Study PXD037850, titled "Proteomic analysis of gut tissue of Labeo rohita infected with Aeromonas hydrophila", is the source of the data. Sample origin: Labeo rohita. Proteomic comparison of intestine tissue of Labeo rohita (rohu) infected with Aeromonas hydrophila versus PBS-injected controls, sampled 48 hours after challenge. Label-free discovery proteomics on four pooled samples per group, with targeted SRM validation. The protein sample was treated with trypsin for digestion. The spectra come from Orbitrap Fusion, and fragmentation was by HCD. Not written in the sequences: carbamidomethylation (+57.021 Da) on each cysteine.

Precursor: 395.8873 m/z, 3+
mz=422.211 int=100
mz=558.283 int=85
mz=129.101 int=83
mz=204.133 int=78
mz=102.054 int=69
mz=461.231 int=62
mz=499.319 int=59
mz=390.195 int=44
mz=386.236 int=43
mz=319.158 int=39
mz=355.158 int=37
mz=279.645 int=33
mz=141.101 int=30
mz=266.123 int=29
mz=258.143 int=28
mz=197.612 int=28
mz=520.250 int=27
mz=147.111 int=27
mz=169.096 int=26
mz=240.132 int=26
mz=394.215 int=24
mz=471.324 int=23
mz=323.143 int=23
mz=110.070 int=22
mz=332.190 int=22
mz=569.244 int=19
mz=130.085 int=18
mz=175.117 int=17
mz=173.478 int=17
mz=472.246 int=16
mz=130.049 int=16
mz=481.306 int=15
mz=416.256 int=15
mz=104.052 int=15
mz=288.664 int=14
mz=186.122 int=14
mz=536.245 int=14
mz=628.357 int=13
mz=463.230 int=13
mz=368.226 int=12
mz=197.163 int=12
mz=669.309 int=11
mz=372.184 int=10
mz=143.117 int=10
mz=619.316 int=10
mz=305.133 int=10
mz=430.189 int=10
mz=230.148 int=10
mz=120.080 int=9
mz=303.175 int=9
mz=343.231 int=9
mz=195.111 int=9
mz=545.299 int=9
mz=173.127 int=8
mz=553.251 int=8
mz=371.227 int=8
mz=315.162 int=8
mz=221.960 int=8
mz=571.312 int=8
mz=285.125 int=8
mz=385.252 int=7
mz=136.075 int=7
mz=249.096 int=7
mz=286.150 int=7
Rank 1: KTVGIEPAADGK
Posterior probability: 99%
Other candidates: none
Elemental formula: C51H88N14O18 | Theoretical neutral mass: 1184.6401 Da | Share of listed intensity explained: 56%
What each peak is: y6 at 558.283, y1-H2O at 129.101, y2 at 204.133, imm E at 102.054, y5 at 461.231, b5 at 499.319, y4 at 390.195, b4 at 386.236, y3 at 319.158, PAAD internal at 355.158, y6 2+ at 279.645, TVG internal at 258.143, y1 at 147.111, PAA internal at 240.132, a5 at 471.324, y1-NH3 at 130.085, b5-H2O at 481.306, y2-H2O at 186.122, b6 at 628.357, b4-H2O at 368.226, y7-H2O at 669.309, y4-H2O at 372.184, b2 at 230.148, TVGI internal at 371.227